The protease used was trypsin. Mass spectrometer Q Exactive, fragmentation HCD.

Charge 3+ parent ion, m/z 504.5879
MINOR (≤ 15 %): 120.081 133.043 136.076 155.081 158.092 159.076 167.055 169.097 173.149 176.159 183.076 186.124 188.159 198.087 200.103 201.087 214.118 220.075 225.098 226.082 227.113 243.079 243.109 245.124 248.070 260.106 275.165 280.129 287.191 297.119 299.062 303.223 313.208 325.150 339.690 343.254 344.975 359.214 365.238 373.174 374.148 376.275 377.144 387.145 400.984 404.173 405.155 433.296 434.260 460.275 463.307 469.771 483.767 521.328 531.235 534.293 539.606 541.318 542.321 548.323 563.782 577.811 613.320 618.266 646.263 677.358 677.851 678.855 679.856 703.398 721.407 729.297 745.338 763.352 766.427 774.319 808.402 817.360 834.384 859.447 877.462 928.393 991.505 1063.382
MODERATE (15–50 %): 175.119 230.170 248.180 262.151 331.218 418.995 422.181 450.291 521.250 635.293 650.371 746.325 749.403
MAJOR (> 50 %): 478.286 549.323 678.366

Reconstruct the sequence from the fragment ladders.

Precursor (3+) at m/z 504.5879: neutral mass 1510.742 Da.

y ladder, read from the C-terminal end, beginning with water plus a proton (19.018):
y1 175.119: +156.101 = R
y2 262.151: +87.032 = S
y3 422.181: +160.030 = C(+57.02)
y4 521.250: +99.069 = V
y5 635.293: +114.043 = N
y6 763.352: +128.059 = Q
y7 834.384: +71.032 = A
Intact peptide (MH+) less the final y ion: 677.37 = a stretch that the mass alone does not identify

The b series goes from the N-terminus, and its starting value is a proton (1.007):
b1 331.218: +330.211 = T with the terminal +229.16
b2 478.286: +147.068 = F
b3 549.323: +71.037 = A
b4 678.366: +129.043 = E
b5 749.403: +71.037 = A
b6 877.462: +128.059 = Q
b7 991.505: +114.043 = N

Calculated mass 1510.740 Da; matched peptide (tmt)-TFAEAQNVC(cam)SR.

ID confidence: 0.99
Annotated peaks: 678.366 is b4, 549.323 is b3, 478.286 is b2, 635.293 is y5, 422.181 is y3, 230.170 is tag ion, 521.250 is y4, 175.119 is y1, 331.218 is b1, 746.325 is y6-NH3, 650.371 is a4, 450.291 is a2, 749.403 is b5, 262.151 is y2, 521.328 is a3, 763.352 is y6, 405.155 is y3-NH3, 618.266 is y5-NH3, 158.092 is y1-NH3, 133.043 is imm C(cam), 186.124 is internal NV-CO, 200.103 is internal AQ, 245.124 is y2-NH3, 120.081 is imm F, 877.462 is b6, 183.076 is internal AE-H2O, 817.360 is y7-NH3, 460.275 is b2-H2O, 248.070 is internal C(cam)S, 834.384 is y7, 303.223 is a1, 373.174 is y6-H2O²⁺, 220.075 is internal C(cam)S-CO, 991.505 is b7, 260.106 is internal VC(cam), 214.118 is internal NV, 721.407 is a5, 243.109 is internal QN, 201.087 is internal AE, 745.338 is y6-H2O, 374.148 is internal NVC(cam), 404.173 is y3-H2O, 859.447 is b6-H2O